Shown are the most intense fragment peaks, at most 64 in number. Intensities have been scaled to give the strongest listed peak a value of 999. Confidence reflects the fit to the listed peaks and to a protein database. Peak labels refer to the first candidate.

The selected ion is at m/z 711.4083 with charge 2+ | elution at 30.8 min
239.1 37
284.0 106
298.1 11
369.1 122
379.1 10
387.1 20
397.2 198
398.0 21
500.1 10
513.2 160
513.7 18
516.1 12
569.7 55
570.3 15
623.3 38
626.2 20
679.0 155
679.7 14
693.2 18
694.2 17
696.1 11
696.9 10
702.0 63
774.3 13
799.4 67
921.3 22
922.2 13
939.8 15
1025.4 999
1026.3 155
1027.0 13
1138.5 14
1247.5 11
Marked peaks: 1025.4 is y9, 397.2 is b4, 513.2 is y9^2+, 1026.3 is y9 isotope, 369.1 is a4, 284.0 is b3, 799.4 is y7, 569.7 is y10^2+, 623.3 is b6, 398.0 is b4 isotope, 626.2 is y11^2+
Peptide candidates:
1) VALIPEPSAQQLR - secure, 99%
Elemental formula: C63H108N18O19
Calculated monoisotopic mass: 1420.8038 Da
Precursor mass error: -1.2 ppm
Share of listed intensity explained: 79%
Bond coverage: 4 of 12
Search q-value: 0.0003
Protein: Apolipoprotein B-100 (APOB, P04114)
Protein's organism: Homo sapiens

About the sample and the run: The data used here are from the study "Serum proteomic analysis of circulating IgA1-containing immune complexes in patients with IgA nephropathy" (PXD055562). Organism(s): Homo sapiens. Peptides were produced with trypsin as the protease. Mass spectrometer: LTQ Orbitrap Velos. Low-resolution MS/MS; allow 0.5 m/z on fragment masses.